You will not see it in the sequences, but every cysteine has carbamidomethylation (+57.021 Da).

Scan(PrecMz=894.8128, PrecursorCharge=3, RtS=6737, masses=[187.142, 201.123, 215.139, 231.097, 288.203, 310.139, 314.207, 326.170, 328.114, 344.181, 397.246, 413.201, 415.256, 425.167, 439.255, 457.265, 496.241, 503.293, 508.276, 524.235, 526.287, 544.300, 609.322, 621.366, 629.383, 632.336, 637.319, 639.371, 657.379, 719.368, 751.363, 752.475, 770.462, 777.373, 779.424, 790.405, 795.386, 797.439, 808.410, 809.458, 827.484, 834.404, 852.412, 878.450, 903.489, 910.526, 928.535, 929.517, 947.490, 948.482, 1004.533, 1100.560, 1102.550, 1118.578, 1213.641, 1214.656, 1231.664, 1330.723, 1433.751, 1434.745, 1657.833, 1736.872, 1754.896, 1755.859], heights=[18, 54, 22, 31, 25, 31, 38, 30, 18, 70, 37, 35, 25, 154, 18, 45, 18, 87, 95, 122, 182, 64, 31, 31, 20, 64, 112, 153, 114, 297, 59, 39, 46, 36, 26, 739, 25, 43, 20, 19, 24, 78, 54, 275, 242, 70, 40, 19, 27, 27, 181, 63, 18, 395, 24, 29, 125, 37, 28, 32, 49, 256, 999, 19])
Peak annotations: y2+ = 288.203, y4+ = 503.293, y5+ = 632.336, y6+ = 719.368, y7+ = 790.405, y8+ = 903.489, y9+ = 1004.533, y10+ = 1118.578, y11+ = 1231.664, y12+ = 1330.723, y15+ = 1657.833, y16+ = 1754.896, b2+ = 201.123, b3+ = 314.207, b4+ = 415.256, b5+ = 544.300, b6+ = 657.379, b7+ = 770.462, b8+ = 827.484, b9+ = 928.535, y10-H2O+ = 1100.560, y11-H2O+ = 1213.641, y16-H2O+ = 1736.872, b4-H2O+ = 397.246, b5-H2O+ = 526.287, b6-H2O+ = 639.371, b9-H2O+ = 910.526, b14-H2O+ = 1433.751, a6+ = 629.383, IT internal = 215.139, TE internal = 231.097, PPD internal = 310.139, ITE-H2O internal = 326.170, PDD internal = 328.114, ITE internal = 344.181, PPDD internal = 425.167, IITE internal = 457.265, PPDDV internal = 524.235, PPDDVI internal = 637.319, b14-H2O+ iso1 = 1434.745
Putative IDs:
1. SIITELLGTPPDDVINTIASENTLR (prob. 99%)
Mods: none | Elemental formula: C116H196N30O42 | Theoretical neutral mass: 2681.4123 Da | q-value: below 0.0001 | Protein: Mitogen-activated protein kinase (SMACR_09127, A0A8S8ZEY7) | Organism: Sordaria macrospora | Observed mass: 2681.417 Da | Cleavage: one end was not made by the enzyme | Residues whose order the peaks leave open: S1-I2, P11-D13, N22-T23, L24-R25

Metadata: In terms of species, the sample is from Sordaria macrospora. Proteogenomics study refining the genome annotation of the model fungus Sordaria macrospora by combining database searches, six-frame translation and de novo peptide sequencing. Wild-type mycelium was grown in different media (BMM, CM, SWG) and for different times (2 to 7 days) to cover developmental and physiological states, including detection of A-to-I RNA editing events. Conditions of this sample: strain: R19027 (wild type); genotype: wild type; genome: PRJNA391581; material: mycelium; time: 7 days; medium: BMM liquid medium; method: trypsin digestion, pH 8. Proteolysis was carried out with trypsin.